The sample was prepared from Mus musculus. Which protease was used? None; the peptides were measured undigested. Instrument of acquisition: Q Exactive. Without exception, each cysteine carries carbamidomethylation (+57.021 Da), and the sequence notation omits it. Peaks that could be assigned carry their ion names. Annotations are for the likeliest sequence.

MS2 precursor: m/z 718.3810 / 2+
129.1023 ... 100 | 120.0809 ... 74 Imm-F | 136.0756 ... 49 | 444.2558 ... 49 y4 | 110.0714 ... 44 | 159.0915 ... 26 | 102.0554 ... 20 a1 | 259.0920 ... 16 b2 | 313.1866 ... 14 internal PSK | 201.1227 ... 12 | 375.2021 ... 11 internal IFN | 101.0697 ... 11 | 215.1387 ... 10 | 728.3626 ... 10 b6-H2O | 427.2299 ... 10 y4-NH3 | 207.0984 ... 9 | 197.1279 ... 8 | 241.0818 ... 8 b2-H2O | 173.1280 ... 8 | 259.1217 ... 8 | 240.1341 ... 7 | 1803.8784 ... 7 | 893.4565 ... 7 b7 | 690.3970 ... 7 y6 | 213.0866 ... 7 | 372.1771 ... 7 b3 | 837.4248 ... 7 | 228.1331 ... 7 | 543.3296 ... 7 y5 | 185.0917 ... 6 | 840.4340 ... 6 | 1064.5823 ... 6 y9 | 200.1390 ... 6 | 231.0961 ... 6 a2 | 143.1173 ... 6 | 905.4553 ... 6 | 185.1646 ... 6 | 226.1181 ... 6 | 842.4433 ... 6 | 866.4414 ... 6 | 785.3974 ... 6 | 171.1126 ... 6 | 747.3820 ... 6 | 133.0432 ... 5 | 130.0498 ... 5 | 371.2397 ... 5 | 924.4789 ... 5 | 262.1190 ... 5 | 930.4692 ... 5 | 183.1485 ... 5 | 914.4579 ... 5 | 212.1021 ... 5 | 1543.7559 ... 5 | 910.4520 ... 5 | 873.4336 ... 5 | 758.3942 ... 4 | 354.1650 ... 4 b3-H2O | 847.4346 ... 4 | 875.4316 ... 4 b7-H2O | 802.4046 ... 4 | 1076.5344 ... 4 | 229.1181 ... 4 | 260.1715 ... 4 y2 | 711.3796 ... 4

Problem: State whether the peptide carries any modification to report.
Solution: Yes, it is modified: amidation on the C-terminus.

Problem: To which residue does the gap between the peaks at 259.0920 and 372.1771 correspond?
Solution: The interval measures 113.0851 and matches leucine or isoleucine (L/I), residue mass 113.0841.

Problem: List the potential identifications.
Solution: EEIFNIFVPSKN-[Amidated]
Estimated probability: 99%

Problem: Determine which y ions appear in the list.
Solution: y2, y4, y5, y6 and y9.

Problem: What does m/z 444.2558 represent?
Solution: m/z 444.2558 represents y4, namely the last 4 residues (PSKN), charge 1+.